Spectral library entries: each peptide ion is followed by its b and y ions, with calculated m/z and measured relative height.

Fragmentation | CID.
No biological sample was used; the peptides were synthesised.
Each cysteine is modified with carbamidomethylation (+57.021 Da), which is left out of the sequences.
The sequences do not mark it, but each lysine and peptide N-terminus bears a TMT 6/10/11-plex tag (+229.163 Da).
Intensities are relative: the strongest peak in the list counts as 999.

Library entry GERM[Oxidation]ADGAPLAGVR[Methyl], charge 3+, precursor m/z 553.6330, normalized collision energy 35
189.135  110 "y1"
286.671  100 "b3++"
287.192  30 "b1"
313.703  120 "y6++"
345.224  40 "y3"
349.221  20 "y7++"
360.189  50 "b4++"
377.732  10 "y8++"
395.708  50 "b5++"
416.234  170 "b2"
435.246  20 "y9++"
453.221  719 "b6++"
470.764  20 "y10++"
481.732  50 "b7++"
517.250  150 "b8++"
529.346  130 "y5"
544.282  140 "y11++"
565.777  20 "b9++"
572.335  30 "b3"
622.332  120 "y12++"
626.398  310 "y6"
657.837  60 "b11++"
686.854  200 "y13++"
697.436  50 "y7"
719.371  90 "b4"
735.882  230 "b13++"
754.457  999 "y8"
869.484  30 "y9"
905.435  10 "b6"
940.521  20 "y10"
1033.493  10 "b8"
1087.556  10 "y11"

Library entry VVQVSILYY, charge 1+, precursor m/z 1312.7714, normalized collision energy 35
428.307  40 "b2"
556.366  160 "b3"
655.434  210 "b4"
742.466  260 "b5"
855.550  390 "b6"
968.634  999 "b7"
984.540  40 "y8"
1131.698  929 "b8"

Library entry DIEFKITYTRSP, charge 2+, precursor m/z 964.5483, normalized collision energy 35
345.197  140 "b1"
359.204  10 "y3"
458.281  30 "b2"
460.251  20 "y4"
587.324  70 "b3"
602.871  10 "b6++"
623.315  30 "y5"
653.395  30 "b7++"
671.390  60 "y9++"
724.362  50 "y6"
734.392  60 "b4"
735.911  70 "y10++"
785.450  60 "b9++"
792.453  430 "y11++"
837.446  50 "y7"
863.501  380 "b10++"
907.017  999 "b11++"
1091.650  50 "b5"
1194.704  30 "y8"
1204.734  30 "b6"
1305.782  30 "b7"
1341.773  80 "y9"
1468.845  30 "b8"
1470.815  20 "y10"
1569.893  10 "b9"
1583.899  90 "y11"

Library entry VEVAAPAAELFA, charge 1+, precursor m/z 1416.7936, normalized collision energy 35
458.281  220 "b2"
557.350  260 "b3"
628.387  539 "b4"
699.424  999 "b5"
718.377  70 "y7"
789.414  20 "y8"
796.477  40 "b6"
867.514  210 "b7"
938.551  220 "b8"
1067.593  599 "b9"
1088.562  10 "y11"
1180.677  689 "b10"
1327.746  629 "b11"

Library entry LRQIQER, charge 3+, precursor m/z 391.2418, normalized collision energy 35
175.119  310 "y1"
250.181  230 "b2++"
273.156  20 "y4++"
304.162  110 "y2"
314.211  120 "b3++"
337.185  10 "y5++"
343.254  110 "b1"
370.753  220 "b4++"
415.236  140 "y6++"
432.220  340 "y3"
434.782  210 "b5++"
499.355  999 "b2"
545.304  140 "y4"
673.363  90 "y5"
868.557  10 "b5"

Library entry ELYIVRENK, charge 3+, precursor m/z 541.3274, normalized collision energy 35
188.642  21 "y1++"
359.213  149 "b1"
376.276  149 "y1"
388.235  21 "y4++"
437.769  64 "y5++"
472.297  149 "b2"
490.319  276 "y2"
494.311  42 "y6++"
502.311  255 "b6++"
566.832  85 "b7++"
575.843  170 "y7++"
619.361  404 "y3"
623.853  340 "b8++"
632.385  999 "y8++"
635.360  425 "b3"
748.444  553 "b4"
847.513  128 "b5"
987.615  21 "y6"

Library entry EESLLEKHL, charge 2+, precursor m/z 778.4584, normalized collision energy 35
269.161  30 "y2"
359.213  100 "b1"
488.255  170 "b2"
575.287  130 "b3"
599.356  20 "y8++"
626.419  300 "y3"
644.382  619 "b7++"
688.371  180 "b4"
712.911  999 "b8++"
755.461  230 "y4"
801.456  180 "b5"
868.545  160 "y5"
930.498  340 "b6"
981.629  80 "y6"
1068.661  190 "y7"
1197.704  100 "y8"
1287.756  80 "b7"

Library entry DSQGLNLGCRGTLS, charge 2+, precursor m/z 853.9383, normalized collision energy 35
345.197  450 "b1"
432.229  90 "b2"
533.304  40 "y5"
545.787  10 "y10++"
560.288  190 "b3"
574.298  10 "y11++"
617.309  210 "b4"
638.327  10 "y12++"
665.840  380 "b10++"
681.843  20 "y13++"
693.335  80 "y6"
694.351  120 "b11++"
730.393  549 "b5"
744.875  559 "b12++"
750.356  290 "y7"
801.417  999 "b13++"
844.436  539 "b6"
863.440  110 "y8"
957.520  380 "b7"
977.483  260 "y9"
1014.542  180 "b8"
1090.567  80 "y10"
1147.589  320 "y11"
1174.572  100 "b9"
1275.647  100 "y12"
1362.679  669 "y13"
1488.743  20 "b12"

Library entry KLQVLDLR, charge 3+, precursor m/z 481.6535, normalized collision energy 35
175.119  56 "y1"
288.203  999 "y2"
350.760  14 "b2++"
414.789  84 "b3++"
464.323  70 "b4++"
520.865  56 "b5++"
578.379  619 "b6++"
615.382  28 "y5"
634.921  42 "b7++"

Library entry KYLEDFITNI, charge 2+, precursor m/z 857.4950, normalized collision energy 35
347.193  20 "y3"
554.326  529 "b5++"
587.428  20 "b1"
607.345  10 "y5"
627.860  370 "b6++"
684.402  549 "b7++"
734.926  350 "b8++"
750.491  20 "b2"
791.948  999 "b9++"
863.576  10 "b3"
992.618  30 "b4"
1107.645  80 "b5"
1254.714  50 "b6"
1367.797  100 "b7"
1468.845  20 "b8"